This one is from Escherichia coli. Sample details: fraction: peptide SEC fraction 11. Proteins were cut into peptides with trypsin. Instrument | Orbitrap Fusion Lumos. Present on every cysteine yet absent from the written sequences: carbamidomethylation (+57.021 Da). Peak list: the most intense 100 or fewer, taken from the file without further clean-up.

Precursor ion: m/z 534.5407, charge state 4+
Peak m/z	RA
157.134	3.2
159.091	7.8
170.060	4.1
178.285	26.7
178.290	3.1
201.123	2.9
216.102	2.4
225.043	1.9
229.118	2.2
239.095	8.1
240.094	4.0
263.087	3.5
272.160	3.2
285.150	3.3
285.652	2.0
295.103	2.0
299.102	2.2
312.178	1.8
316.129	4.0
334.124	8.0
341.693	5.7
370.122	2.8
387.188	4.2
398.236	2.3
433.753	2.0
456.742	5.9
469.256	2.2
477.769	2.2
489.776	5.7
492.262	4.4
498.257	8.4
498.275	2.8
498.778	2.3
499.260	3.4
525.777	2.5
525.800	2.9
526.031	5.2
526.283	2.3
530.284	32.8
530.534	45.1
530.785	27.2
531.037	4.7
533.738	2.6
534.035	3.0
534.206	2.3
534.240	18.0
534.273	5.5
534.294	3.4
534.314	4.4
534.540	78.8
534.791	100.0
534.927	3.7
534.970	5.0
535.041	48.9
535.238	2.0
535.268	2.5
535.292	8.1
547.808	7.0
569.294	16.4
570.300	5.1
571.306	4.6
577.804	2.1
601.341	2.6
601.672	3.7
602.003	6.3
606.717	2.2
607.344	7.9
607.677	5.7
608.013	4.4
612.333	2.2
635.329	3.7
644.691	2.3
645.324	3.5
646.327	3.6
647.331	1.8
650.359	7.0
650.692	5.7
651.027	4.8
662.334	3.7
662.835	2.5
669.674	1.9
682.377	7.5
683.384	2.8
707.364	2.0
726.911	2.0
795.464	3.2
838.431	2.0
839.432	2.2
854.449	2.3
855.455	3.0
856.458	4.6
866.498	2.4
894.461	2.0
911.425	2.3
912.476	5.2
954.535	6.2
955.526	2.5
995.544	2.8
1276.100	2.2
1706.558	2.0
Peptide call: WEQLKDQIVEALLAWHR (secure, 99%)
Modified residues: none | Bond coverage: 10 of 16 | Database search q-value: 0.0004 | Protein: Uncharacterized protein YcbJ (ycbJ, P0AB04) | Observed mass: 2134.134 Da | Residues the ladder does not order: Q3-I8, H16-R17
Peak identities: 312.178 is y(2), 498.257 is y(3), 569.294 is y(4), 285.150 is y(4)(2+), 682.377 is y(5), 341.693 is y(5)(2+), 795.464 is y(6), 398.236 is y(6)(2+), 866.498 is y(7), 433.753 is y(7)(2+), 995.544 is y(8), 498.275 is y(8)(2+), 547.808 is y(9)(2+), 607.344 is y(15)(3+), 650.359 is y(16)(3+), 316.129 is b(2), 635.329 is b(10)(2+), 911.425 is b(7)-17, 662.334 is b(11)-17(2+), 530.284 is precursor-17(4+), 534.540 is precursor(4+), 159.091 is W immonium, 285.652 is y(4)(2+) M+1, 498.778 is y(8)(2+) M+1, 499.260 is y(3) M+1, 530.534 is precursor-17(4+) M+1, 530.785 is precursor-17(4+) M+2, 531.037 is precursor-17(4+) M+3, 534.791 is precursor(4+) M+1, 535.041 is precursor(4+) M+2, 535.292 is precursor(4+) M+3, 607.677 is y(15)(3+) M+1, 608.013 is y(15)(3+) M+2, 650.692 is y(16)(3+) M+1, 651.027 is y(16)(3+) M+2, 662.835 is b(11)-17(2+) M+1
Another precursor seems to contribute: IATDPFVGNLTFFR/3 at m/z 533.28, with 469.256 is y(3), 570.300 is y(4), 645.324 is b(6), 683.384 is y(5), 854.449 is y(7)